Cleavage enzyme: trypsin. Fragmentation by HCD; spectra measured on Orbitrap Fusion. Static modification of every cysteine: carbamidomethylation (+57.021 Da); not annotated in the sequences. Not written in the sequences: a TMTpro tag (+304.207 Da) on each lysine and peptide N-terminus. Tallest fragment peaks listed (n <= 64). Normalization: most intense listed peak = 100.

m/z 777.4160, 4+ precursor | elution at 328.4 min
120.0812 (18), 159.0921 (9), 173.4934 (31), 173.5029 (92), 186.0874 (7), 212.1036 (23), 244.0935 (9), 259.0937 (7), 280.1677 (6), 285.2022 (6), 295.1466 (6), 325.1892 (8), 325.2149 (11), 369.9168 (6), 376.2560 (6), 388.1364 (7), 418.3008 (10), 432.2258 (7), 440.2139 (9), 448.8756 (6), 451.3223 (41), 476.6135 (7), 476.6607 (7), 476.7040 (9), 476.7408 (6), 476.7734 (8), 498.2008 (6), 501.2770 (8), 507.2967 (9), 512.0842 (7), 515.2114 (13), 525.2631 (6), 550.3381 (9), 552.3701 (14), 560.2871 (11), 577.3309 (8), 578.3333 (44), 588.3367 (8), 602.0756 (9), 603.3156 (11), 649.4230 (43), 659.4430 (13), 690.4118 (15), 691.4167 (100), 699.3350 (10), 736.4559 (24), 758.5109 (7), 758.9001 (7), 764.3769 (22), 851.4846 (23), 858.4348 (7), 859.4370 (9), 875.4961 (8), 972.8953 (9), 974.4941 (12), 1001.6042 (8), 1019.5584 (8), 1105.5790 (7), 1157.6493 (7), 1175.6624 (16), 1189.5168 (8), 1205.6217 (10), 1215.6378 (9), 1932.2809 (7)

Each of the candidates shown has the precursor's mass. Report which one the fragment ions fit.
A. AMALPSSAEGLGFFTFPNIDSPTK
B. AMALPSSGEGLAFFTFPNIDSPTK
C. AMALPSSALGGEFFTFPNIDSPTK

Selected: B, AMALPSSGEGLAFFTFPNIDSPTK. Matched ions (b and y): 13 for A, 15 for B and 13 for C.

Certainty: 0.99
Ions assigned: b4 691.4167, b3 578.3333, y3 649.4230, y1 451.3223, y4 736.4559, y5 851.4846, int. PN 212.1036, imm(F) 120.0812, y8 1175.6624, y2 552.3701, int. PSSGEG 515.2114, y3 2+ 325.2149, b10 1205.6217, int. GEG 244.0935, int. PNID 440.2139, a3 550.3381, b2 507.2967, b8 1019.5584, y8 2+ 588.3367, int. PNI 325.1892, b6 875.4961, y8-H2O 1157.6493, b1 376.2560, int. FF 295.1466